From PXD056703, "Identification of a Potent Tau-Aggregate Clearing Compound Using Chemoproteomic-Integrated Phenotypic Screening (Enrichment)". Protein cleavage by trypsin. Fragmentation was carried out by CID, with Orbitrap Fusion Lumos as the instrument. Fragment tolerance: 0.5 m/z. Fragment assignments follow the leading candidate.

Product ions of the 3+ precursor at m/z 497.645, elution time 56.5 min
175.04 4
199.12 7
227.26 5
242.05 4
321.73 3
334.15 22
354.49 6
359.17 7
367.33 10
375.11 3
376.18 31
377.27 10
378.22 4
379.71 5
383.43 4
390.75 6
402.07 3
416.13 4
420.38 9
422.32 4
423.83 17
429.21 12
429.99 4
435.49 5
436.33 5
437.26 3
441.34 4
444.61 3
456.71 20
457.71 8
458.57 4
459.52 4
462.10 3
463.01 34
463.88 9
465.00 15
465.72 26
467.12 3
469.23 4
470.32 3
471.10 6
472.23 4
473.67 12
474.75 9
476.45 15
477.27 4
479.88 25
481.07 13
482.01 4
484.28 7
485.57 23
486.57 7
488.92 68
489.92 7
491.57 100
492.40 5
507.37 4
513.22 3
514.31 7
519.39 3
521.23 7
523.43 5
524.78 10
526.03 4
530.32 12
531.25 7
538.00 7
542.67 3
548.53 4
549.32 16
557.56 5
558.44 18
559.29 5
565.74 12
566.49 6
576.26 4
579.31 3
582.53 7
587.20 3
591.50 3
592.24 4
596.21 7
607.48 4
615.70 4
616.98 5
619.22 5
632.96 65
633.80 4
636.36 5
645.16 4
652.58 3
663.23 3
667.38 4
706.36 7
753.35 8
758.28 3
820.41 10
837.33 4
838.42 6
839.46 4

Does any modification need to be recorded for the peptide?
Yes, as follows: a TMT 6/10/11-plex tag on K8 and a TMT 6/10/11-plex tag on K9.

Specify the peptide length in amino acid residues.
Residue count: 9.

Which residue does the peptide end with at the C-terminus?
Lysine, written K.

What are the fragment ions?
376.18 → y1
367.33 → y2^2+
423.83 → y3^2+
524.78 → y5^2+
632.96 → y7^2+
227.26 → b2
530.32 → b5
558.44 → b8^2+
549.32 → b8-H2O^2+
491.57 → precursor-H2O^3+
377.27 → y1 iso1

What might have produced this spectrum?
1) LLTDSDLK[TMT6plex]K[TMT6plex] [high]

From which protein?
Protein PALS2 (PALS2, Q9NZW5), residues 480 to 488.

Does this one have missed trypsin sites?
The count is 1, after K8.

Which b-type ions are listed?
b2, b5 and b8.